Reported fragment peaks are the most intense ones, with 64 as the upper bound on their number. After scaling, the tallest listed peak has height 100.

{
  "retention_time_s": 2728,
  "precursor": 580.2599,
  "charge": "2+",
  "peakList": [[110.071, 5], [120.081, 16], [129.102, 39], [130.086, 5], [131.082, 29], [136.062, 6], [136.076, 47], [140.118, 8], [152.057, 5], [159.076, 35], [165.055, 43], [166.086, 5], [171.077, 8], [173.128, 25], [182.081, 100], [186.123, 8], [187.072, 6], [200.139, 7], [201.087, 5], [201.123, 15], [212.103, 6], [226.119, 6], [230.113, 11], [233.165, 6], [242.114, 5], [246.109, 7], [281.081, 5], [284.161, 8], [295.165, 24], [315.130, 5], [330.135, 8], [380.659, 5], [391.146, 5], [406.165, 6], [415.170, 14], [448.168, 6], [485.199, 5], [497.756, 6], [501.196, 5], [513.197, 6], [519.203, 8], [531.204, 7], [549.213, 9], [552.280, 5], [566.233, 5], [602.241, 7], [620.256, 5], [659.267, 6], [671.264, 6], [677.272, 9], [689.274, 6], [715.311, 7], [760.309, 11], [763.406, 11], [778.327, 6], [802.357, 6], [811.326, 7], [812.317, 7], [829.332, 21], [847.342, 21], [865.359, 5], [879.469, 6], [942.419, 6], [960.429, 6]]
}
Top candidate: SASSDTQTSLY, probability 99%
PTMs: none
Monoisotopic mass: 1158.5041 Da
Error: +1.0 ppm
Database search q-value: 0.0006
Taxon: Homo sapiens
Annotation:
- y1, 182.081
- immonium Y, 136.076
- b2, 159.076
- a2, 131.082
- internal SL-CO, 173.128
- y2, 295.165
- b9-H2O, 847.342
- internal SL, 201.123
- b8-H2O, 760.309
- internal TQ, 230.113
- b6, 549.213
- b7, 677.272
- b6-H2O, 531.204
- b3, 246.109
- b5, 448.168
- b7-H2O, 659.267
- internal TQ-H2O, 212.103
- b8, 778.327
- b10-H2O, 960.429
- b9, 865.359
- internal SSDT, 391.146
- b4-H2O, 315.130

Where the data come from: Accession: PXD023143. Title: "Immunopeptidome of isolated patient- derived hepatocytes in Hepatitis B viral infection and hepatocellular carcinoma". The sample was taken from Homo sapiens. Experimental condition: extract: HLA-I bound peptides (immunoprecipitation). Enzyme field: none; sample not digested. Instrument = Orbitrap Fusion Lumos; fragmentation = HCD.